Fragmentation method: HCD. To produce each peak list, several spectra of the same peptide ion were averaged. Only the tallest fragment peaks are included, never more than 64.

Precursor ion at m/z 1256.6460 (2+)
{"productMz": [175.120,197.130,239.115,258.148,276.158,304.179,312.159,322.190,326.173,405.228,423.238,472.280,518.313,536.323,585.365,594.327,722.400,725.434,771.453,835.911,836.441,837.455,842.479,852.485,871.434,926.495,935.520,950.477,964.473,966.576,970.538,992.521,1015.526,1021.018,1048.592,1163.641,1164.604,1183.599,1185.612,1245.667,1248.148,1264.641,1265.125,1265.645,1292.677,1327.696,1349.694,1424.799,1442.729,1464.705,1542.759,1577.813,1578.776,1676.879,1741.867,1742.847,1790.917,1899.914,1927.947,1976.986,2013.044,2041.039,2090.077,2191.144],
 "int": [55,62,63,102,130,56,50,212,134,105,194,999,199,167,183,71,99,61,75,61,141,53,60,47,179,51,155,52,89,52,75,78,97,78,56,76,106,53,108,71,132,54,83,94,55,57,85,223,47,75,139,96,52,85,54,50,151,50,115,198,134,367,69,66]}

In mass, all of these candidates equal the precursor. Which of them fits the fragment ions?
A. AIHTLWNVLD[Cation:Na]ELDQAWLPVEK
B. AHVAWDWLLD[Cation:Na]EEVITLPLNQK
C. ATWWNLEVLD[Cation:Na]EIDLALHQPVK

Answer: A
Ion types: b and y; matched: 32 for A, 1 for B and 1 for C.

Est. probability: 99%
Annotation: y4 472.280; b17 2041.039; b3 322.190; b5-H2O 518.313; y16 1976.986; b4 423.238; y5 585.365; b15^2 871.434; b5 536.323; b8 935.520; y15 1790.917; b7 836.441; b13 1542.759; a17 2013.044; internal-PVE 326.173; prec-NH3^2 1248.148; y2 276.158; b16 1927.947; b10 1185.612; y19^2 1164.604; b4-H2O 405.228; y2-H2O 258.148; b6 722.400; y13 1577.813; b16^2 964.473; y14 1676.879; b17^2 1021.018; y12 1464.705; y6 771.453; y8 970.538; y17 2090.077; y18 2191.144; internal-HT 239.115; internal-PV 197.130; b14^2 835.911; y7 842.479; y11 1327.696; b3-H2O 304.179; b9 1048.592; b15 1741.867; b7 isotope 837.455; b20^2 1183.599; b15 isotope 1742.847